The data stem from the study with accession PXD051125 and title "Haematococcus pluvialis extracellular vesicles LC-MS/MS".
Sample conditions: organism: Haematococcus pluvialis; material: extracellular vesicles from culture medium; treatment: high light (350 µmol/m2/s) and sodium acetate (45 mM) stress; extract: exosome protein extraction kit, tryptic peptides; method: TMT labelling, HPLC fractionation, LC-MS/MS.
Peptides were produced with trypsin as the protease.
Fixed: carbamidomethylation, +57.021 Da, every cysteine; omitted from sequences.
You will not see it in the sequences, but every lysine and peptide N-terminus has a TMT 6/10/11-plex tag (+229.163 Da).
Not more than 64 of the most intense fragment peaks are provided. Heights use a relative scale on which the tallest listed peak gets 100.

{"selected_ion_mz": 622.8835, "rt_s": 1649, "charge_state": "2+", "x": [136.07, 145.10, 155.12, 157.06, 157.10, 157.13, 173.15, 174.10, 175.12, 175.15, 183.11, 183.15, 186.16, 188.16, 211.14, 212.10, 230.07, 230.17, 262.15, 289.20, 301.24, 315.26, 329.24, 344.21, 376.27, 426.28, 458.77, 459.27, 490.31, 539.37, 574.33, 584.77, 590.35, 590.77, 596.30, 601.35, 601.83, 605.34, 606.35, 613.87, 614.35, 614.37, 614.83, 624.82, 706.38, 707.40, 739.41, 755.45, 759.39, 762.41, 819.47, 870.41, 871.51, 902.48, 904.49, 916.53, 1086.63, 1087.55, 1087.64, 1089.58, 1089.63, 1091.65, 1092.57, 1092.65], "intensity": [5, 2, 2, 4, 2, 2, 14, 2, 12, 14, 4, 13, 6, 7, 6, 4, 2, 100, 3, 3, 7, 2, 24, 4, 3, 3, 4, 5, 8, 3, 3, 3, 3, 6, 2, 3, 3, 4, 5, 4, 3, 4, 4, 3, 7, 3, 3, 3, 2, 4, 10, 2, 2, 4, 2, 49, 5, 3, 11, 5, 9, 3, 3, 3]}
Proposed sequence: VPLTDNK, 95%
Modified residues: only the fixed ones
Theoretical neutral mass: 1243.7542 Da
Mass error: -1.4 ppm
Share of listed intensity explained: 52%
Bonds covered: 6 of 6
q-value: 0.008
Precursor neutral mass: 1243.752 Da
Order not shown by the fragments: none
Fragment annotation:
* 376.27 = y1
* 490.31 = y2
* 605.34 = y3
* 706.38 = y4
* 819.47 = y5
* 916.53 = y6
* 458.77 = y6^2
* 329.24 = b1
* 426.28 = b2
* 539.37 = b3
* 755.45 = b5
* 301.24 = a1
* 613.87 = precursor-18^2
* 614.37 = precursor-17^2
* 230.17 = intact tag
* 459.27 = y6^2+i